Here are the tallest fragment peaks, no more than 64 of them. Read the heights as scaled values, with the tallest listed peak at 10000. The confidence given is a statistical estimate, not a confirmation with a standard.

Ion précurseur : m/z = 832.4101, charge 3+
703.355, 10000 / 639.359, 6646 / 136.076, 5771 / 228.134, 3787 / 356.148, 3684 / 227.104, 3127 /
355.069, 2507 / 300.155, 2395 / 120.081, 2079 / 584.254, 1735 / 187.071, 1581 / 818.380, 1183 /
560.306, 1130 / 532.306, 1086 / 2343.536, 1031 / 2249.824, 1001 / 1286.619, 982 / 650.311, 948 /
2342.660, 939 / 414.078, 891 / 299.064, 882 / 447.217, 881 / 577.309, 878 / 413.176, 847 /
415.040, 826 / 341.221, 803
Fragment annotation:
703.355,y6
818.380,y7
187.071,b2
300.155,b3
560.306,b5
639.359,y6-CH4SO
227.104,PE internal
356.148,PEE internal
584.254,PEEID internal
120.081,imm(F)
136.076,imm(Y)
Peptide matches:
1. EGLFLIGTTNYPEEIDPGLM(+15.99)NR: 90%
Elemental formula: C110H171N27O37S
Calculated mass: 2494.2050 Da
Error: +1.4 ppm
Backbone bonds with an ion: 5 of 21
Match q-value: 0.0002
From protein: Uncharacterized ATPase YjoB (yjoB, O34703)
Location: 304-325
Species: Bacillus subtilis
Precursor neutral mass: 2494.208 Da

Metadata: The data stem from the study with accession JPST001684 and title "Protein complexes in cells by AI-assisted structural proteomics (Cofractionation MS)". The analysed material came from Bacillus subtilis subsp. subtilis str. 168. Conditions of this sample: strain: 168. Enzymatic digestion was performed using trypsin. Which instrument? Q Exactive.